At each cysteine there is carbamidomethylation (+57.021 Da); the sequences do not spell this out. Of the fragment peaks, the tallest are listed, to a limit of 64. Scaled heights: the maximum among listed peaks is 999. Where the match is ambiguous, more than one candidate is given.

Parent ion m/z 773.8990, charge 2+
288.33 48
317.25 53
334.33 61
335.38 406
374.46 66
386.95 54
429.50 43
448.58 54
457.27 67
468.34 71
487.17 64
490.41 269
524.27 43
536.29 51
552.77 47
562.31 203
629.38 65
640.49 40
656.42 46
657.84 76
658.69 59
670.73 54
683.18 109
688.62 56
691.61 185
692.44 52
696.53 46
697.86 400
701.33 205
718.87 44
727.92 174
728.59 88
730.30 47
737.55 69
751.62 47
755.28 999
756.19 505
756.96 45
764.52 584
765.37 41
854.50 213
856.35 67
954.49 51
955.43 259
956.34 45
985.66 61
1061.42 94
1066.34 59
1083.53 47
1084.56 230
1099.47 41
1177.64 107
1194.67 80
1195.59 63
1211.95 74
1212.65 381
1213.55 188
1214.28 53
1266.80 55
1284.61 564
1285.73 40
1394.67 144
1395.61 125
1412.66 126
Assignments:
ion	m/z
y3	335.38
y5	562.31
y7	854.50
y8	955.43
y9	1084.56
y10	1213.55
y11	1284.61
y12	1412.66
b3	334.33
b7	856.35
b9	1099.47
b10	1212.65
y12-H2O	1394.67
y12-H2O^2	697.86
b10-H2O	1194.67
p-H2O^2	764.52
y8 iso1	956.34
y11 iso1	1285.73
Sequences that fit:
1. K(+6.02)QAEETYENIPGR(+6.02) [0.99]
Mods: a heavy SILAC label on K1 and a heavy SILAC label on R13
Molecular formula: C53[13C]12H103N19O24
Monoisotopic mass: 1545.7826 Da
Error: +0.6 ppm
Matched intensity: 46%
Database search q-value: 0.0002
Taxon: Mus musculus
Neutral mass: 1545.783 Da
Residues the ladder does not order: P11-R13

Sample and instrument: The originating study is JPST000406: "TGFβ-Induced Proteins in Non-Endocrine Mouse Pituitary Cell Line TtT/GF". Sample from Mus musculus. Recorded for this sample: strain: TtT/GF; material: cultured cells; silac mix: vehicle (light) and TGFβ (heavy); fraction: fraction 5. The digesting enzyme was trypsin. MS instrument: LTQ Orbitrap. Fragment tolerance: 0.5 m/z.